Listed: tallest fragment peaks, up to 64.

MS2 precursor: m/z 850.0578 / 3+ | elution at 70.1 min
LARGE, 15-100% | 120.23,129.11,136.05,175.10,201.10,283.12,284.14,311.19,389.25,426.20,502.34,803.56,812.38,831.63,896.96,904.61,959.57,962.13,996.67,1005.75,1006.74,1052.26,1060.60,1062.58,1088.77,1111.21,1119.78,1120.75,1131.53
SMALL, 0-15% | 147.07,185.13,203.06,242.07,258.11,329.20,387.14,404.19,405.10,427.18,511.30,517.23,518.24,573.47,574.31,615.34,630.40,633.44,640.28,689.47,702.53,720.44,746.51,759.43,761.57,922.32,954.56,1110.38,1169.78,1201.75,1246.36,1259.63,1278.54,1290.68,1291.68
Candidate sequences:
1) FYDLSDSDSDLSDEESKILNQK (confidence 99%)
Molecular formula: C108H166N26O45 | Intensity explained: 52% | Bonds covered: 14 of 21 | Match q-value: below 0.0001 | Protein match: ESF1, nucleolar pre-rRNA processing protein, homolog (S. cerevisiae) (Esf1, B2RXU2) | Position in protein: 71-92 | Order taken from the database: F1-Y2, S7-D8, S9-D10, S12-D13, E15-K17, N20-Q21
Ions assigned: 1119.78 y20++, 1005.75 y18++, 283.12 a2, 426.20 b3, 962.13 y17++, 136.05 Y immonium, 904.61 y16++, 1088.77 y9, 311.19 b2, 803.56 y14++, 502.34 y4, 996.67 y18-H2O++, 389.25 y3, 959.57 y8, 129.11 y1-H2O, 702.53 y12++, 1201.75 b21++, 427.18 b3 M+1, 1290.68 y11, 615.34 y5, 147.07 y1, 511.30 a4

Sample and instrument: The sample analysed here came from Mus musculus. Conditions of this sample: strain: TX1072 female embryonic stem cell line or derived clone; material: embryonic stem cell nuclear extract; extract: anti-FLAG immunoprecipitation, on-bead digest. The enzyme used for digestion was trypsin. Recorded with HCD fragmentation (instrument: Orbitrap Fusion). Fragment masses are of low resolution, good to about 0.5 m/z.